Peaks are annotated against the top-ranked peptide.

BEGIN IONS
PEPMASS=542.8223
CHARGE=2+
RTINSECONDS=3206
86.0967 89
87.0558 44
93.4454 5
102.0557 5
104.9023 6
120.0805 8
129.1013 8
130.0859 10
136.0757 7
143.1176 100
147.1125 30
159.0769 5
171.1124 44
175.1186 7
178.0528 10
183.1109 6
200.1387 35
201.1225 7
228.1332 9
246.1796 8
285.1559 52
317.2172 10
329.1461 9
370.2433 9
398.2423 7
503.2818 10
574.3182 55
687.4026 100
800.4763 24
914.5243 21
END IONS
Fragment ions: 147.1125 -> y1 +K | 246.1796 -> y2 +V | 317.2172 -> y3 +A | 503.2818 -> y4 +E(cam) | 574.3182 -> y5 +A | 687.4026 -> y6 +L | 914.5243 -> y8 +NI | 171.1124 -> b2 +GL | 285.1559 -> b3 +N | 398.2423 -> b4 +I | 129.1013 -> y1-H2O | 130.0859 -> y1-NH3 | 143.1176 -> a2 | 370.2433 -> a4 | 200.1387 -> int. LN-CO | 228.1332 -> int. LN | 329.1461 -> int. AE(cam)A | 86.0967 -> immonium L/I | 87.0558 -> immonium N
Possible peptides:
1) GLNILAE(cam)AVK (90%)
PTMs: carbamidomethylation on E7
Chemical formula: C48H85N13O15
Share of listed intensity explained: 88%
Bonds covered: 8 of 9
From protein: Chaperonin GroEL (groEL, A0A9R0UDX7)
Position in protein: 18-27
Species: Amycolatopsis mediterranei
Order not shown by the fragments: G1-L2

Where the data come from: Species sampled: Amycolatopsis mediterranei S699. Sample details: material: cells. Digestion: trypsin. Instrument: Q Exactive.